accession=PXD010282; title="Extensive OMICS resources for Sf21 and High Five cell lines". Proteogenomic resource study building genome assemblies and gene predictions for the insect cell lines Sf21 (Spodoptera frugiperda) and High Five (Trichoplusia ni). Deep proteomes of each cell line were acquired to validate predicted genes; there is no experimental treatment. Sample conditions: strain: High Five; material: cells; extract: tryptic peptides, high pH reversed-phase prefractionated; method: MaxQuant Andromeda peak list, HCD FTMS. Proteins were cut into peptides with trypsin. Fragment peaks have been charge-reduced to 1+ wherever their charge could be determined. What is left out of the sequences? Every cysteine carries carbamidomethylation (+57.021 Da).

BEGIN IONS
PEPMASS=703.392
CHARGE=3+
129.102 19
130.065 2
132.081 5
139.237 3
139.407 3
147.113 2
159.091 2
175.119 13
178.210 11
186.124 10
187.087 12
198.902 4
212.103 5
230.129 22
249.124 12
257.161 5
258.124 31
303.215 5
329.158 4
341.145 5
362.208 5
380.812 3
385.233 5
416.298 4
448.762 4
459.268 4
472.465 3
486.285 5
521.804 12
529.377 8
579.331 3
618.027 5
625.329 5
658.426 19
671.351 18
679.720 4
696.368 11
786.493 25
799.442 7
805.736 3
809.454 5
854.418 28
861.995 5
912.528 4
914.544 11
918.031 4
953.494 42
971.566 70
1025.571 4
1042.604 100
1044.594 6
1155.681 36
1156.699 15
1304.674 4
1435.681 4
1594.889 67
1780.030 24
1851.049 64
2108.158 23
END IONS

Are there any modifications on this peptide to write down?
None to report.

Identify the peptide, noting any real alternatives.
AWAGKPENVLAGQQELIKR
ID confidence: near certain

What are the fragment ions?
immonium W 159.091
y1 175.119
internal GK 186.124
a2 230.129
internal AGK 257.161
b2 258.124
y2 303.215
b3 329.158
internal PEN 341.145
y6-17^2 385.233
y3 416.298
y8^2 486.285
y9^2 521.804
y4 529.377
y5 658.426
y6 786.493
b8 854.418
y15^2 861.995
y7 914.544
b9 953.494
y8 971.566
y9-17 1025.571
y9 1042.604
y10 1155.681
b13-18 1304.674
y14 1594.889
y17 1851.049
precursor 2108.158

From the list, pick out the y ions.
y1, y2, y3, y4, y5, y6, y7, y8, y9, y10, y14, y15 and y17.

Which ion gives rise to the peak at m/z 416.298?
The m/z 416.298 peak is y3, meaning the last 3 residues (IKR), charge 1+.

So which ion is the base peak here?
The ion at m/z 1042.604 is y9, corresponding to the last 9 residues (AGQQELIKR), charge 1+.

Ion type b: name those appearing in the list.
b2, b3, b8 and b9.